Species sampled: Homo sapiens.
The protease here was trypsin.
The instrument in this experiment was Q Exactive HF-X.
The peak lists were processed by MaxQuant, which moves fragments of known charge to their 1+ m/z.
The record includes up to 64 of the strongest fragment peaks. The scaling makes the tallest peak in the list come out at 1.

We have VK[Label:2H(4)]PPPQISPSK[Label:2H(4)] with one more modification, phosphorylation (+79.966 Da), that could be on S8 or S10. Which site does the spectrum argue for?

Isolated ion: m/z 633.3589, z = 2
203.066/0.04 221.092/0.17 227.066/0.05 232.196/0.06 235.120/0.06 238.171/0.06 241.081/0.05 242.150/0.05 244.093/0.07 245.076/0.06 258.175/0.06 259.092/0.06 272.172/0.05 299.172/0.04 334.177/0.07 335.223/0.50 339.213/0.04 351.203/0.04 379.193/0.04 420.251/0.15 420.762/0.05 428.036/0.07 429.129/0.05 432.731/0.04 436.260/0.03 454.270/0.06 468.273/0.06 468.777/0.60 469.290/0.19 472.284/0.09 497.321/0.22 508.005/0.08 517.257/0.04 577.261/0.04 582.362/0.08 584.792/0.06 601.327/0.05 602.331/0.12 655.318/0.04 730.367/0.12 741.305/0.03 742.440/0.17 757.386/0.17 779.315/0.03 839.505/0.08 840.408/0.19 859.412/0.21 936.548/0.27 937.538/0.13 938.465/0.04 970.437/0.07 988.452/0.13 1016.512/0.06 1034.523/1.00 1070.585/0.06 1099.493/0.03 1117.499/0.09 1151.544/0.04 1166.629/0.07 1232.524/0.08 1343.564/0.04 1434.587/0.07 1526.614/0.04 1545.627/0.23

VK[Label:2H(4)]PPPQIS[Phospho]PSK[Label:2H(4)], with S8 as the site. Compatible with y2 at 238.171 and y3 at 335.223: S8. Not compatible: S10.

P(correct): 0.99
Peak annotations: 232.196 [b2]; 238.171 [y2]; 242.150 [internal QI]; 335.223 [y3]; 420.251 [y8-H3PO4(2+)]; 468.777 [y9-H3PO4(2+)]; 742.440 [y7-H3PO4]; 936.548 [y9-H3PO4]; 1016.512 [y9-H2O]; 1034.523 [y9]